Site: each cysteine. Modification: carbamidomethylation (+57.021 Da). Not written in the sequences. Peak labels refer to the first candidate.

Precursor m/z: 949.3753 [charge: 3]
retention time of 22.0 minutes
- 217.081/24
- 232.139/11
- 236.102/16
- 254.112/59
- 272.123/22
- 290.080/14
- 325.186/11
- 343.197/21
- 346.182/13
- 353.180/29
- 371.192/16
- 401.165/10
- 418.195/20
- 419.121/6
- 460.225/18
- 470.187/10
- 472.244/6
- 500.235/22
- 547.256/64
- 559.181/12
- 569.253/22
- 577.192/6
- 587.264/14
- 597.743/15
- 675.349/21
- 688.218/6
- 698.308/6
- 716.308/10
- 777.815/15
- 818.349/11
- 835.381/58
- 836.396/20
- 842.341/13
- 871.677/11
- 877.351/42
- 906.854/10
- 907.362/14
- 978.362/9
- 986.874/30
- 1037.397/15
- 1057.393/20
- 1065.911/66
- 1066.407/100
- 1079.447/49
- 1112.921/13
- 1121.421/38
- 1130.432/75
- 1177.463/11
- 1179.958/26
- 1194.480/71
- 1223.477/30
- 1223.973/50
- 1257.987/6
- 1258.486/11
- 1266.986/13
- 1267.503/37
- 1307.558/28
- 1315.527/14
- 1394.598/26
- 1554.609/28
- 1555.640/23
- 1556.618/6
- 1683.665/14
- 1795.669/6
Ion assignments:
ion	m/z
y2 +GR	232.14
y3 +N	346.18
y4 +N	460.23
y5 +S	547.26
y6 +K	675.35
y7 +C	835.38
y7^2	418.20
y9 +ED	1079.45
y10 +D	1194.48
y10^2	597.74
y11 +I	1307.56
y12 +S	1394.60
y13 +C	1554.61
y13^2	777.82
y14 +E	1683.67
y14^2	842.34
y15^2 +E	906.85
y16^2 +C	986.87
y17^2 +T	1037.40
y18^2 +G	1065.91
y19^2 +E	1130.43
y20^2 +V	1179.96
y21^2 +S	1223.48
y22^2 +S	1266.99
y23^2 +P	1315.53
y23^3	877.35
b2 +TD	217.08
b4 +PS	401.17
b6 +SV	587.26
b7 +E	716.31
y7-NH3	818.35
y10-NH3	1177.46
y15-NH3	1795.67
y16-NH3^2	978.36
y18-NH3^2	1057.39
y19-H2O^2	1121.42
y22-H2O^2	1257.99
y22-NH3^2	1258.49
b5-H2O	470.19
b6-H2O	569.25
internal PSS-H2O	254.11
internal PSS	272.12
internal CE	290.08
internal PSSV	371.19
internal CEE	419.12
internal PSSVE	500.24
y15^2 iso1	907.36
y18^2 iso1	1066.41
y21^2 iso1	1223.97
Best match: TDPSSVEGTCEECSIDEDCKSNNGR
Probability: 99%
Other possibilities: none
Modified residues: only the fixed ones
Molecular formula: C107H172N34O51S3
Monoisotopic mass: 2845.1073 Da
Protein match: Uromodulin (UMOD, P07911)
Taxon: Homo sapiens
Precursor neutral mass: 2845.104 Da
Stretches of unproven order: T1-D2, E17-D18, G24-R25

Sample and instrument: Organism(s): Homo sapiens. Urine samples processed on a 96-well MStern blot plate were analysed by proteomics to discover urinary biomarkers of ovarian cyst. Sample details: material: urine; method: MStern blot, Q Exactive, 75 min gradient, DDA. The data were collected using HCD fragmentation.